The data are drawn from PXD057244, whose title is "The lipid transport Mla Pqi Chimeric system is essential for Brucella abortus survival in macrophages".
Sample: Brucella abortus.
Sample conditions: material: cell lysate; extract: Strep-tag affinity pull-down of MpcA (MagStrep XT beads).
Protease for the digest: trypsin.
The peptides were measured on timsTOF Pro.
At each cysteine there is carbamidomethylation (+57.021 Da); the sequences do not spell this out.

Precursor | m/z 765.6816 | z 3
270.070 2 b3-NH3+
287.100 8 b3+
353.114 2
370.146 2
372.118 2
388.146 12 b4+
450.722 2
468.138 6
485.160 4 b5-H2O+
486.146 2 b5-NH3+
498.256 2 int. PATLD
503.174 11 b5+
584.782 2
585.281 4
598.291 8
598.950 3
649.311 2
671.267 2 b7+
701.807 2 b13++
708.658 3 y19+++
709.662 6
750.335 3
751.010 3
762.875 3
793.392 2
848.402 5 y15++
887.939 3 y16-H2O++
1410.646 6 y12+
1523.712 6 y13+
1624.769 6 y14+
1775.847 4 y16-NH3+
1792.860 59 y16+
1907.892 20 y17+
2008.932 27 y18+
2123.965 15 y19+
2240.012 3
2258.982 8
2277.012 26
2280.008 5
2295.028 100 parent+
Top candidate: GNDTDPATLDQHHTSTVSENR (0.90)
Monoisotopic mass: 2294.0159 Da | Precursor mass error: +3.1 ppm | Matched intensity: 76% | Precursor neutral mass: 2294.023 Da | Residues the ladder does not order: G1-N2, D10-H13, T14-R21